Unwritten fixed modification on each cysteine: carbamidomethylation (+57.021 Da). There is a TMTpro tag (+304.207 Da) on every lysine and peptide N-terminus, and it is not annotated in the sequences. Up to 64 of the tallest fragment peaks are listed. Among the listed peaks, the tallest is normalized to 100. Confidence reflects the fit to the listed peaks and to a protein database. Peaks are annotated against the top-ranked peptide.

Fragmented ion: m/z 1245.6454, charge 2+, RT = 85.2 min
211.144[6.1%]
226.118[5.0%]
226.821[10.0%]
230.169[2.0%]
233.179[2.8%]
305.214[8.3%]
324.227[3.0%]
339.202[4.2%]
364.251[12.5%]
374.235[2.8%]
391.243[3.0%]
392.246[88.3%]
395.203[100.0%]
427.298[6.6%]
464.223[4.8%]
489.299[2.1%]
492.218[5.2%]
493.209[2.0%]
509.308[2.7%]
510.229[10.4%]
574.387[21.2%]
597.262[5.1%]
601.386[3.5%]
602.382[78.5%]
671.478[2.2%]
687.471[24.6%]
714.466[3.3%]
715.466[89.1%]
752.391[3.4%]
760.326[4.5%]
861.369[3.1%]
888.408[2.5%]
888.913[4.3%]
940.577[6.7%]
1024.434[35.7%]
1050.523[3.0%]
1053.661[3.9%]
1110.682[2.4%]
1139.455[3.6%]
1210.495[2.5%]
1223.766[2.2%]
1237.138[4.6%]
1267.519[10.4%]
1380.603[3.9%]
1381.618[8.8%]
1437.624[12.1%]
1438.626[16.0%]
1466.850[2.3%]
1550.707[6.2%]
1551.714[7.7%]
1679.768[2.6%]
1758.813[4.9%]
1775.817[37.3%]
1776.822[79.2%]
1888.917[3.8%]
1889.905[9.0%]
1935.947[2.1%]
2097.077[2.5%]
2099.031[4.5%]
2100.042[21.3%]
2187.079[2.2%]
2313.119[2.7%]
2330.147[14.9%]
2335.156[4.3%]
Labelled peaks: {"395.203": "y3 +GYR", "510.229": "y4 +N[+0.9840]", "597.262": "y5 +S", "760.326": "y6 +Y", "861.369": "y7 +T", "1024.434": "y8 +Y", "1139.455": "y9 +D", "1210.495": "y10 +A", "1267.519": "y11 +G", "1380.603": "y12 +L", "1437.624": "y13 +G", "1550.707": "y14 +L", "1775.817": "y16 +PQ", "888.408": "y16 2+", "1888.917": "y17 +L", "2099.031": "y19 +PL", "392.246": "b1 +S", "489.299": "b2 +P", "602.382": "b3 +L", "715.466": "b4 +L", "940.577": "b6 +PQ", "1053.661": "b7 +L", "1110.682": "b8 +G", "1223.766": "b9 +L", "1466.850": "b12 +GAD", "492.218": "y4-H2O", "364.251": "a1", "574.387": "a3", "687.471": "a4", "1237.138": "parent-NH3 2+", "211.144": "int PL", "226.118": "int PQ", "324.227": "int PLL", "339.202": "int LPQ", "509.308": "int PQLGL", "305.214": "whole tag", "888.913": "y16 2+ isotope", "1438.626": "y13 isotope", "1551.714": "y14 isotope"}
Call: SPLLPQLGLGADYTYSN[+0.9840]GYR
How sure: firm
Runners-up: none found
Modifications: deamidation on N17 | Theoretical neutral mass: 2489.2763 Da | Precursor error: -0.0 ppm | Matched intensity: 76% | Measured neutral mass: 2489.276 Da | Order not shown by the fragments: P5-Q6, G18-R20

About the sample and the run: Digestion: trypsin. Note that the instrument was Orbitrap Fusion Lumos.